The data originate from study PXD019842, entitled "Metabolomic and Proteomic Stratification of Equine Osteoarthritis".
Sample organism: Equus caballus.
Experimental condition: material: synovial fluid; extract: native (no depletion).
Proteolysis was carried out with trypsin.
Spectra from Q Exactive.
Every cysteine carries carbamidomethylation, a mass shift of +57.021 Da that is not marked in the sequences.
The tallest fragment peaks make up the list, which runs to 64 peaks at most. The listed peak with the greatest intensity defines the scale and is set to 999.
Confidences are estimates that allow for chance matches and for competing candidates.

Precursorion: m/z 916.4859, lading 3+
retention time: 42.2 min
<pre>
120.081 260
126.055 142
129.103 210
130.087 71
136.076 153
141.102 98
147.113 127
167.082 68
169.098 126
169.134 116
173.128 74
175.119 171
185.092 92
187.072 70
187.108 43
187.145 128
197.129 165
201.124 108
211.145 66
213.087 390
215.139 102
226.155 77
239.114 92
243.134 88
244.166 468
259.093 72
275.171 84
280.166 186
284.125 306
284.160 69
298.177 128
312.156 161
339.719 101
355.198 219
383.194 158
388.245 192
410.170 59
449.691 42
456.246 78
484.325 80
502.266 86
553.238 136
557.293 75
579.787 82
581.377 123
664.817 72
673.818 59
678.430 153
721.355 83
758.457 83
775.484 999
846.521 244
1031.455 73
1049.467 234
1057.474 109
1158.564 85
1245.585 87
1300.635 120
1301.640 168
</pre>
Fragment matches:
- 175.119: y1
- 484.325: y4
- 581.377: y5
- 678.430: y6
- 339.719: y6^2+
- 775.484: y7
- 388.245: y7^2+
- 846.521: y8
- 239.114: b2
- 553.238: b6
- 1049.467: b12
- 1245.585: b14
- 673.818: b15^2+
- 758.457: y7-17
- 1031.455: b12-18
- 664.817: b15-18^2+
- 721.355: b16-18^2+
- 280.166: int PVT-18
- 298.177: int PVT
- 355.198: int SAPV
Ranking:
1. THAAGDPSGPSAPVTIEELAAPPPPVLR (90%)
Chemical formula: C122H195N33O39; Explained intensity: 41%; Bond coverage: 11 of 27; Protein's organism: Equus caballus